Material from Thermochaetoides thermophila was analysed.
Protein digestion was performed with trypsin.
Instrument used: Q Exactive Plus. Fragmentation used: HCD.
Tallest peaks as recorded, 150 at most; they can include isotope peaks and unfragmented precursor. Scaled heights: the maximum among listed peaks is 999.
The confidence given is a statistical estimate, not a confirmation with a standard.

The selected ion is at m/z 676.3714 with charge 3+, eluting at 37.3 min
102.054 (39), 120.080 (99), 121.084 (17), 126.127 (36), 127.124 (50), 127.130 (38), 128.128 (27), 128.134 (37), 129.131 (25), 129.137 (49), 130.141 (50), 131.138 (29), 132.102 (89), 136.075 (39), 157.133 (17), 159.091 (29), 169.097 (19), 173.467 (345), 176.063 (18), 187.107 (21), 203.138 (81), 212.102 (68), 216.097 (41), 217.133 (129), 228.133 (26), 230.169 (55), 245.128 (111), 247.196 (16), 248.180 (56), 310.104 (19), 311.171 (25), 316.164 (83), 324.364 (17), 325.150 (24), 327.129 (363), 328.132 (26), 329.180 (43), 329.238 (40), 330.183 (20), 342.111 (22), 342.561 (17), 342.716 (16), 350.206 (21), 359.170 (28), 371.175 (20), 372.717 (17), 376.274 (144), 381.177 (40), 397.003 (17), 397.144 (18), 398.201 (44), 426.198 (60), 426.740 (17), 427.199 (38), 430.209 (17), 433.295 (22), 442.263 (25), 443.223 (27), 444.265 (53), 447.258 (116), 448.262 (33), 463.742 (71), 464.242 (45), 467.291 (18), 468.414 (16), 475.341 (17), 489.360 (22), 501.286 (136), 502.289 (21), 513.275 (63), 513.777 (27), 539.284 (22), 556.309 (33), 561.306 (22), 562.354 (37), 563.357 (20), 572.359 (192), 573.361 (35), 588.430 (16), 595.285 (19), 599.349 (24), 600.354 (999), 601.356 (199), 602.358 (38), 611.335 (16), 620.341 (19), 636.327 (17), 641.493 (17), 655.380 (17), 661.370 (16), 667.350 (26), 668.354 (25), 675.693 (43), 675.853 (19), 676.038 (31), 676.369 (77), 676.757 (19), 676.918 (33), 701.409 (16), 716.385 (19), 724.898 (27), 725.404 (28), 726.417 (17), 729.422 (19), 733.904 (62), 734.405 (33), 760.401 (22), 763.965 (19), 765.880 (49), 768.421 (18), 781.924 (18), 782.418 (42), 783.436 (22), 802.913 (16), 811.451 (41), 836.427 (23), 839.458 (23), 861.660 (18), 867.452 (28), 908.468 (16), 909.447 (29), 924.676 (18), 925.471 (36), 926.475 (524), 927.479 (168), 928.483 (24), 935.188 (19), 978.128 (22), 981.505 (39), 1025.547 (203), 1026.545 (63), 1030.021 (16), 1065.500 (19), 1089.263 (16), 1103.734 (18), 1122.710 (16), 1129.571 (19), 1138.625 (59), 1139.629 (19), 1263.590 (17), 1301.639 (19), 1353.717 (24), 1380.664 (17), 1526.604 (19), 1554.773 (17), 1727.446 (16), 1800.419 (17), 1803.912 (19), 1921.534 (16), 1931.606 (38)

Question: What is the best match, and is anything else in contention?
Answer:
1. (tmt)-VDGVPNDVLTNLNPFAL: 99%

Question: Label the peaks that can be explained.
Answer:
mz,ion
600.354,b4
926.475,b7
327.129,internal-PND
1025.547,b8
601.356,b4 isotope
572.359,a4
927.479,b7 isotope
501.286,b3
217.133,internal-PF-CO
447.258,y4
245.128,internal-PF
120.080,imm(F)
132.102,y1
316.164,internal-PFA
203.138,y2
676.369,prec 3+
212.102,internal-PN
1026.545,b8 isotope
426.198,internal-VPND
1138.625,b9
230.169,whole tag
444.265,b2
130.141,reporter
127.124,reporter
129.137,reporter
329.180,internal-LTN
216.097,internal-TN
811.451,b6
329.238,b1
127.130,reporter
427.199,internal-VPND isotope
602.358,b4 2nd isotope
128.134,reporter
126.127,reporter
573.361,a4 isotope
448.262,y4 isotope
131.138,reporter
909.447,b7-NH3
359.170,internal-NPF
443.223,internal-TNLN
128.128,reporter
228.133,internal-NL
328.132,internal-PND isotope
129.131,reporter
442.263,internal-LTNL
311.171,internal-VPN
1353.717,b11
928.483,b7 2nd isotope
561.306,y5
539.284,internal-PNDVL
350.206,y3
502.289,b3 isotope
330.183,internal-LTN isotope
1139.629,b9 isotope
121.084,imm(F) isotope
430.209,internal-NPFA
908.468,b7-H2O

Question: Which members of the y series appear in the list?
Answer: y1, y2, y3, y4 and y5.